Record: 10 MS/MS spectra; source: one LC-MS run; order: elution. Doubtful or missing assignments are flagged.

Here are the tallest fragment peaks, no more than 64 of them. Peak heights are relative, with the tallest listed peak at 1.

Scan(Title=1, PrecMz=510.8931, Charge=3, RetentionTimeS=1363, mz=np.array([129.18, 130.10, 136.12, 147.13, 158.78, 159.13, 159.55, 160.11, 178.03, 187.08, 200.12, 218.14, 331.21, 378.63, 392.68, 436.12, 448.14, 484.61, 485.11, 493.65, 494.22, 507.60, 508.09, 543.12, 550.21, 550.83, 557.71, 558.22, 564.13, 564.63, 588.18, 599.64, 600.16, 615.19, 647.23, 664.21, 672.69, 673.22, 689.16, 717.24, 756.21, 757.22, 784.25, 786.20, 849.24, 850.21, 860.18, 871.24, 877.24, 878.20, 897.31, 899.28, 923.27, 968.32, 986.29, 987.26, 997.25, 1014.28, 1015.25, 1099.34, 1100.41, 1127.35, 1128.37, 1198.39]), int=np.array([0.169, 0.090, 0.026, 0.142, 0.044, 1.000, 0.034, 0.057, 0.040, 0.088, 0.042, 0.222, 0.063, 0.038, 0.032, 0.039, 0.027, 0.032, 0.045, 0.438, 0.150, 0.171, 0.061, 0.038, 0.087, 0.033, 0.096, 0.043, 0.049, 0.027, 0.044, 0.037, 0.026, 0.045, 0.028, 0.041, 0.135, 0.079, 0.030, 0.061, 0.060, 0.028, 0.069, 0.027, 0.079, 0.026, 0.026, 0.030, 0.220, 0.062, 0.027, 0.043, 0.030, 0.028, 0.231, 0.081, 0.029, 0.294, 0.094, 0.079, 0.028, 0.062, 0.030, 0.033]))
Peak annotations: y1 (147.13); y2 (218.14); y3 (331.21); y8(2+) (557.71); y9(2+) (615.19); y10(2+) (672.69); b2 (187.08); y1-H2O (129.18); a2 (159.13); immonium Y (136.12)
Call: SVDDYH[Carbamidomethyl]EC[Carbamidomethyl]HLAK
Match probability: 0.45
Also possible: SVDDYHEC[Carbamidomethyl]H[Carbamidomethyl]LAK 0.15; SVDDYHE[Carbamidomethyl]C[Carbamidomethyl]HLAK 0.05
The doubt is over which residue is modified.

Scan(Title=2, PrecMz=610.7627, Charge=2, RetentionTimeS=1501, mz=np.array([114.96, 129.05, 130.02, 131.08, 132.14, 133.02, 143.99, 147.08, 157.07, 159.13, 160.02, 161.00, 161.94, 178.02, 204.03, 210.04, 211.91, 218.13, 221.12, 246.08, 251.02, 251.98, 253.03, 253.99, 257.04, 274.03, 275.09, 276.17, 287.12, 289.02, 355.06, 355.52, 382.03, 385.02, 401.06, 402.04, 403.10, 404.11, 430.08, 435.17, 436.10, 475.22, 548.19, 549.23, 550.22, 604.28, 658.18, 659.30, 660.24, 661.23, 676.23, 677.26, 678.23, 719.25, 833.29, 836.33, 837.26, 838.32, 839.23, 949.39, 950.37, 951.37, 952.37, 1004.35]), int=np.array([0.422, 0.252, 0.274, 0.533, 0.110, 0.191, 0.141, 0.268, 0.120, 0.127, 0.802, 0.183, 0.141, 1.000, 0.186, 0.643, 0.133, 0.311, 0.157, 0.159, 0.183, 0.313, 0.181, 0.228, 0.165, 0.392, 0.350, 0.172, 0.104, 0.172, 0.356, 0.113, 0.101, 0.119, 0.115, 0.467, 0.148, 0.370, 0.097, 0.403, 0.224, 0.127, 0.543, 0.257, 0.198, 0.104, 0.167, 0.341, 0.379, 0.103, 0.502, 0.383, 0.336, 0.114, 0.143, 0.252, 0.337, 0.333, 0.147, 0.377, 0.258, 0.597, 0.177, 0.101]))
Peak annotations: y1 (147.08); y2 (218.13); y3 (404.11); y6 (719.25); y7 (833.29); y9 (1004.35); b3 (274.03); y1-H2O (129.05); y1-NH3 (130.02); a3 (246.08); immonium W (159.13)
Call: TDGNNGEEWAK
Match probability: 0.90
Bond coverage: 7 of 10
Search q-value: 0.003

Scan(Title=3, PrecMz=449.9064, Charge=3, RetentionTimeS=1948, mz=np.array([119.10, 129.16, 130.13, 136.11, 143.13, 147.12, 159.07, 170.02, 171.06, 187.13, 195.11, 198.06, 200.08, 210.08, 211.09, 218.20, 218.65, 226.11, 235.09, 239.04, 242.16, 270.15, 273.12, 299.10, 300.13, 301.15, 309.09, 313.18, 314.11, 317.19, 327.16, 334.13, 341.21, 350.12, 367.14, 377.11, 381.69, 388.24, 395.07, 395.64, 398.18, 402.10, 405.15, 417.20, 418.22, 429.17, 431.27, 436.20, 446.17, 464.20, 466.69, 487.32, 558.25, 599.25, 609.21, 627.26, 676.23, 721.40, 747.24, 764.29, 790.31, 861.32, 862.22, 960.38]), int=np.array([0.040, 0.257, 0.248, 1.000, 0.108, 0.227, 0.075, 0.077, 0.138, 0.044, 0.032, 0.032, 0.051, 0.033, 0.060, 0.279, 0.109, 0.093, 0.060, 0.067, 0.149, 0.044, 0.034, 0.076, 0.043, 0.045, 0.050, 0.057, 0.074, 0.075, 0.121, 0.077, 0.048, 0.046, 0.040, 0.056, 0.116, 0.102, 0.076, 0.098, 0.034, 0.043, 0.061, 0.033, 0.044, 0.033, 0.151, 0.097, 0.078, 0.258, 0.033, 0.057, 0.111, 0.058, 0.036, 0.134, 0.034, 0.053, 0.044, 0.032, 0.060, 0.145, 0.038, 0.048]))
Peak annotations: y1 (147.12); y2 (218.20); y3 (317.19); y3(2+) (159.07); y4 (388.24); y5 (487.32); y6 (558.25); y7 (721.40); b2 (226.11); b3 (327.16); b4 (464.20); b5 (627.26); b5(2+) (314.11); b6 (790.31); b6(2+) (395.64); b7 (861.32); b7(2+) (431.27); b8 (960.38); y1-H2O (129.16); y2-H2O (200.08); b4-H2O (446.17); a2 (198.06); a4 (436.20); immonium Y (136.11); b7+i (862.22)
Call: PQTHYYAVAVAK
Match probability: 0.99
Bond coverage: 10 of 11
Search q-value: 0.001

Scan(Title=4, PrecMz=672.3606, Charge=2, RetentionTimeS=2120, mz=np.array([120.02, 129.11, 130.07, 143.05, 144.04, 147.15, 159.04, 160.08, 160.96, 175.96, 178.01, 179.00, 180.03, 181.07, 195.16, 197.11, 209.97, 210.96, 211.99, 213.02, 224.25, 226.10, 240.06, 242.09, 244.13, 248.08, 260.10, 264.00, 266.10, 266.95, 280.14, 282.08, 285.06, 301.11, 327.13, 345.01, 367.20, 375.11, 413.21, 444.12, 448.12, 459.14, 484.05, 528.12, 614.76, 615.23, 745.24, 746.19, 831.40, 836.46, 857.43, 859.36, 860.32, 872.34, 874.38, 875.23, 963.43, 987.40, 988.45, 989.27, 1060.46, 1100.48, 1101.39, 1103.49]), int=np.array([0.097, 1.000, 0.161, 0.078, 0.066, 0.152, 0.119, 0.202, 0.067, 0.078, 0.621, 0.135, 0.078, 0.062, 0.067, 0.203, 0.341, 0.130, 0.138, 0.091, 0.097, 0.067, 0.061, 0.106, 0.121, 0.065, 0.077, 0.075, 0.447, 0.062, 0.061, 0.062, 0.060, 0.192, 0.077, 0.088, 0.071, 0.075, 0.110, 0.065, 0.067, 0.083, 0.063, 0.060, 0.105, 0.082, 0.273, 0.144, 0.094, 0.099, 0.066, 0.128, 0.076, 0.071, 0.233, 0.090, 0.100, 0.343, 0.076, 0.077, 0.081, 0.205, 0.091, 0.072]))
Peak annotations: y2 (244.13); y4 (528.12); y8 (989.27); b2 (242.09); b8 (963.43); b9 (1100.48); b10(2+) (614.76); y2-H2O (226.10); b2-H2O (224.25); a3 (327.13); immonium F (120.02); b9+i (1101.39)
Call: KLLEAC[Carbamidomethyl]TFHKP
Match probability: 0.90
Bond coverage: 6 of 10
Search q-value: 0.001

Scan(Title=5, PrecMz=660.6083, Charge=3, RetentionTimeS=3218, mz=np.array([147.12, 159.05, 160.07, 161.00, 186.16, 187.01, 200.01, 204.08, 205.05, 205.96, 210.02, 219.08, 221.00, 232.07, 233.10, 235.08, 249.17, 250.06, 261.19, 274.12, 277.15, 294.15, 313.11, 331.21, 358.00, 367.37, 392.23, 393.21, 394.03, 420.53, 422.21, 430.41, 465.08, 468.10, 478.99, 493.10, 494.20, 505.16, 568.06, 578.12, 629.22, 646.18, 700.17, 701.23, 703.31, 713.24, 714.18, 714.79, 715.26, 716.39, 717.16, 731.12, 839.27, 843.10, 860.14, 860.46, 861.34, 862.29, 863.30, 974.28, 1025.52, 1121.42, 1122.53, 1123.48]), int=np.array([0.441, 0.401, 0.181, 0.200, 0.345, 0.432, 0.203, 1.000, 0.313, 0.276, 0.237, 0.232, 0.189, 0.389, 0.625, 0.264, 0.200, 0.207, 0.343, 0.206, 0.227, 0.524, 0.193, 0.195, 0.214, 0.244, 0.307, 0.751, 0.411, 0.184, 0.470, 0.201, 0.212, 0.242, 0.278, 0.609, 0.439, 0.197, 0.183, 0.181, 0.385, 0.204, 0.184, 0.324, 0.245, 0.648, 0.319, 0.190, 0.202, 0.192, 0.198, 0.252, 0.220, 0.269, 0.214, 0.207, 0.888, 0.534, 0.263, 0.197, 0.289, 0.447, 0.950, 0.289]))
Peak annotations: y1 (147.12); y2 (294.15); y4 (422.21); y5 (493.10); y7 (713.24); y8 (860.46); b2 (232.07); b6 (731.12); b7 (860.14); y2-NH3 (277.15); a2 (204.08); b8(2+) or b4 (478.99); y7+i (714.18)
Call: C[Carbamidomethyl]AC[Carbamidomethyl]SN[Deamidated]HEPYFGYAGAFK
Match probability: 0.85
Bond coverage: 9 of 16
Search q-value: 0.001

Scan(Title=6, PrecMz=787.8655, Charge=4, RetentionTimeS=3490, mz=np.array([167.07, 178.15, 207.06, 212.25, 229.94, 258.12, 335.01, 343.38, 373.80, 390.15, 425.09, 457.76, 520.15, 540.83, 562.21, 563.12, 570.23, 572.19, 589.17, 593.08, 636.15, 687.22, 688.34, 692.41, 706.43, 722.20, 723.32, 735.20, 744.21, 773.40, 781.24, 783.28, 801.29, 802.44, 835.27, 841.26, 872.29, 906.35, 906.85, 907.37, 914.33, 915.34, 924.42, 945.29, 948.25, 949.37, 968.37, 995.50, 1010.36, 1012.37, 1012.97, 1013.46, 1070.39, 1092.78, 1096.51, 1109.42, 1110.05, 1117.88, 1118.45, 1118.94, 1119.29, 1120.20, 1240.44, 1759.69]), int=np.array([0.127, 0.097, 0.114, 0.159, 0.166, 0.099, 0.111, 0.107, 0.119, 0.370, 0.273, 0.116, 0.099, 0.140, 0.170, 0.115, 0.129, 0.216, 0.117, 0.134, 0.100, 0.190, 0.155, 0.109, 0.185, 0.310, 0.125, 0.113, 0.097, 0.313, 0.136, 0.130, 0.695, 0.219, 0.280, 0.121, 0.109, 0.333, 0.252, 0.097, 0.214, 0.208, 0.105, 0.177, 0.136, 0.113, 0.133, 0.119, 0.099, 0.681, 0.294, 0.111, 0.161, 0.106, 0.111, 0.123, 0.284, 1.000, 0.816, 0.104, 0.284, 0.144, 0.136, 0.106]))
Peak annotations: y3 (390.15); y5 (562.21); y6 (722.20); y7 (835.27); y8 (948.25); y10 (1240.44); y14(2+) (906.35); y16(2+) (1012.37); y18(2+) (1117.88); b4 (425.09); b5 (572.19); b6 (687.22); b7 (801.29); b8 (914.33); b8(2+) (457.76); y2-H2O (258.12); b2-H2O (207.06); y6+i (723.32); b7+i (802.44)
Call: HSTVFDNLPNPDDRKD[Carbamidomethyl]YELLC[Carbamidomethyl]GDNTR
Match probability: 0.30
Also possible: HSTVFDNLPNPDD[Carbamidomethyl]RKDYELLC[Carbamidomethyl]GDNTR 0.30; HSTVFDNLPNPDDRK[Carbamidomethyl]DYELLC[Carbamidomethyl]GDNTR 0.15; HSTVFDNLPNPDDRKDYE[Carbamidomethyl]LLC[Carbamidomethyl]GDNTR 0.10
The doubt is over which residue is modified.

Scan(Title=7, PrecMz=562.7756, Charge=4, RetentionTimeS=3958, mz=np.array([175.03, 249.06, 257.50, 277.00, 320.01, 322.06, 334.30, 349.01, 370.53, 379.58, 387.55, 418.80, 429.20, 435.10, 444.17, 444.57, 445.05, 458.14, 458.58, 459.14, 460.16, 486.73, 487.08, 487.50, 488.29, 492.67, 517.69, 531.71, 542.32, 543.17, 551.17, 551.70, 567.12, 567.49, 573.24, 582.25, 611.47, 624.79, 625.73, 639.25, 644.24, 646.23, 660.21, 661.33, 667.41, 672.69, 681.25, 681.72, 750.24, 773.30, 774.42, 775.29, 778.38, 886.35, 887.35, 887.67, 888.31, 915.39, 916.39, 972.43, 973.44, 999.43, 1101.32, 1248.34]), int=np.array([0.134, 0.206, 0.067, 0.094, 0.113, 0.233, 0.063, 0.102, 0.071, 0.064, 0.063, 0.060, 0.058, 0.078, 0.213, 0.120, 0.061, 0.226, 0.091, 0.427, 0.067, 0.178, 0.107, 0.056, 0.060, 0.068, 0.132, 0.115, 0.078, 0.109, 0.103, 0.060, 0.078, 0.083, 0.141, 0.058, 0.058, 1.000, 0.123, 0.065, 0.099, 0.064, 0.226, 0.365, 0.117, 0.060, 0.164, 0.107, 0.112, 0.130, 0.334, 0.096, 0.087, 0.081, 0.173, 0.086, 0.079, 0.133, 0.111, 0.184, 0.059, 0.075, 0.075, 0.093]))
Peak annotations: y1 (175.03); y2 (322.06); y3 (459.14); y5 (661.33); y6 (774.42); y6(2+) (387.55); y7 (887.35); y7(2+) (444.17); y11(2+) (667.41); b2 (277.00); b6 (778.38); b7 (915.39); b7(2+) (458.14); b8(2+) (531.71); b9(2+) (567.49); b10 (1248.34); b10(2+) (624.79); b11(2+) (681.25); y5-NH3 (644.24); b15-H2O(2+) (886.35); a2 (249.06); a6 (750.24); y3+i (460.16); y6+i (775.29)
Call: FETDREHFADLLLSN[Deamidated]HFR
Match probability: 0.80

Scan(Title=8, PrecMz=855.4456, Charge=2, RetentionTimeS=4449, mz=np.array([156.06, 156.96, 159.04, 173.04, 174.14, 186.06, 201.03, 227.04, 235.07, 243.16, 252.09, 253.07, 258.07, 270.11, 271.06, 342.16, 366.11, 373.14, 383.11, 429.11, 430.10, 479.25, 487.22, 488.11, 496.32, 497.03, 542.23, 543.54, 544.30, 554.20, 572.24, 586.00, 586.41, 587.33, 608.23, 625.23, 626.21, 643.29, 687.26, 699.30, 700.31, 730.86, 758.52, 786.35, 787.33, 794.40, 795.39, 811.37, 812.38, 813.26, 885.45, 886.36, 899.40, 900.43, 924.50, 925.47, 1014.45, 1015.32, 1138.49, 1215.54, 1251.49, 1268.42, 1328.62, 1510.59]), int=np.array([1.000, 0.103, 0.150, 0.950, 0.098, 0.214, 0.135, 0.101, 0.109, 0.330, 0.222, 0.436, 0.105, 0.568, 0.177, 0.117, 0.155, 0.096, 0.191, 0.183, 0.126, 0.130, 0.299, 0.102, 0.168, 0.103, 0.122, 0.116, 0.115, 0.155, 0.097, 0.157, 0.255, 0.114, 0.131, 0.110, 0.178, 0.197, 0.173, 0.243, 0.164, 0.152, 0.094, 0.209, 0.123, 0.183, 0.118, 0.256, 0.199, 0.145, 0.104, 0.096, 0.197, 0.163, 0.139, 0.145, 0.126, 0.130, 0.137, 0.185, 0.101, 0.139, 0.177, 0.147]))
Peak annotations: y1 (156.06); y2 (270.11); y3 (383.11); y4 (496.32); y5 (625.23); y6 (811.37); y7 (924.50); y9 (1138.49); b2 (201.03); b3 (258.07); b6 (572.24); b7 (687.26); b8 (786.35); b9 (899.40); y2-H2O (252.09); y2-NH3 (253.07); y3-NH3 (366.11); y4-NH3 (479.25); y5-NH3 (608.23); y6-NH3 (794.40); b6-H2O (554.20); a2 (173.04); immonium W (159.04); b8+i (787.33); y6-NH3+i (795.39)
Call: TVGGKEDVIWELLNH
Match probability: 0.99
Bond coverage: 11 of 14
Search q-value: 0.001

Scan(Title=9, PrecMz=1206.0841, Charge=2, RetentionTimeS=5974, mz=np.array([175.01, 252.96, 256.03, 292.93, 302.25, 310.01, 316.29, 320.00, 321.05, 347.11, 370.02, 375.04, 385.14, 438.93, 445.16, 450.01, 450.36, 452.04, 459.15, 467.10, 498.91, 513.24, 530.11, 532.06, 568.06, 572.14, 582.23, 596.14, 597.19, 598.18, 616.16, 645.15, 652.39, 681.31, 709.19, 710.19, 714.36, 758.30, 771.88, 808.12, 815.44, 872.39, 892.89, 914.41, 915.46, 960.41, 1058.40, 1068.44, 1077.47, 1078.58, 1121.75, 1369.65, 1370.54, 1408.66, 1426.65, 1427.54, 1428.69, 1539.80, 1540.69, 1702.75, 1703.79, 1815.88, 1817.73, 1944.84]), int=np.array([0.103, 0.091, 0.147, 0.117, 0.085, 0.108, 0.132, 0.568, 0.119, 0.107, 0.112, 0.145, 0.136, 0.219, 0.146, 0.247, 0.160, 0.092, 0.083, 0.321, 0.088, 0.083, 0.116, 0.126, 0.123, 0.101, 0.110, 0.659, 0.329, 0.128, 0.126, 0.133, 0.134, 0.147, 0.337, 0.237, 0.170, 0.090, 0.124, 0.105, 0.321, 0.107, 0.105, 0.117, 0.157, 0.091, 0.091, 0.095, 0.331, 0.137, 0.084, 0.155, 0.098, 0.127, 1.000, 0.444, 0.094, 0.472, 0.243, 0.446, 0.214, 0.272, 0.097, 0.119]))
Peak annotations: y1 (175.01); y4 (530.11); y6 (714.36); y7 (815.44); y8 (914.41); y9 (1077.47); y11 (1369.65); y12 (1426.65); y13 (1539.80); y14 (1702.75); y15 (1815.88); y16 (1944.84); b2 (320.00); b3 (467.10); b4 (596.14); b5 (709.19); b6 (872.39); y3-NH3 (385.14); y4-NH3 (513.24); y12-H2O (1408.66); b3-NH3 (450.01); a4 (568.06); a5 (681.31); b4+i (597.19); y9+i (1078.58); y11+i (1370.54); y12+i (1427.54); y13+i (1540.69); y14+i (1703.79)
Call: [Carbamidomethyl]-M[Oxidation]DFELYLGYEYVTALQNLR
Match probability: 0.65
Also possible: M[Oxidation]D[Carbamidomethyl]FELYLGYEYVTALQNLR 0.10
The doubt is over which residue is modified.

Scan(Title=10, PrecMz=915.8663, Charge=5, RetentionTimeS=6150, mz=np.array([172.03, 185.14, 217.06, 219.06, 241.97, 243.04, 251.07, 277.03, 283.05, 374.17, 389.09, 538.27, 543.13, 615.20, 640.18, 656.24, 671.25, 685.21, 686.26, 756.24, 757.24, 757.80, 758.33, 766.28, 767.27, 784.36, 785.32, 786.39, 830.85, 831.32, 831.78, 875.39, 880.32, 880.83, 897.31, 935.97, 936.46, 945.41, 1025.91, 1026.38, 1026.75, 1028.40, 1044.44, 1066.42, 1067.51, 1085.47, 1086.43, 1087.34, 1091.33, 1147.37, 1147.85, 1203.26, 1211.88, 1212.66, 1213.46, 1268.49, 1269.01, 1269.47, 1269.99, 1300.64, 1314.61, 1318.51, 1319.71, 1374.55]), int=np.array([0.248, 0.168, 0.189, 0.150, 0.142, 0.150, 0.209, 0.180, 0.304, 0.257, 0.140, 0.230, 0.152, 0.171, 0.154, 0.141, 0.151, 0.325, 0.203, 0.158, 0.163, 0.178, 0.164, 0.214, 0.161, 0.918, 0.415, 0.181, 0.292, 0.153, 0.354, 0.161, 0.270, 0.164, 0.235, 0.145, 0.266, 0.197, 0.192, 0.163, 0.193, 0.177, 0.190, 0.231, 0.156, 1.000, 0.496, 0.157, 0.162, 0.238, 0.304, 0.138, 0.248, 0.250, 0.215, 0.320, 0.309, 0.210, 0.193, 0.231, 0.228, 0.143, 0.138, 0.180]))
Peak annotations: y2(2+) (185.14); y6 (875.39); y8 (1085.47); y10 (1300.64); y13(2+) (830.85); y18(2+) (1147.85); y20(2+) (1268.49); y21(2+) (1318.51); y22(2+) (1374.55); b2 (251.07); b5 (538.27); b6 (685.21); b7 (784.36); b10 (1066.42); b7-H2O (766.28); b7+i (785.32); y8+i (1086.43)
Call: LHTDAFVPGQPFELQFLVLENEYQVFVNSKPIC[Carbamidomethyl]QFAH[Carbamidomethyl]R
Match probability: 0.70

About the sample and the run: The enzyme used for digestion was trypsin. Precursors were fragmented using HCD. Low-resolution MS/MS; allow 0.5 m/z on fragment masses.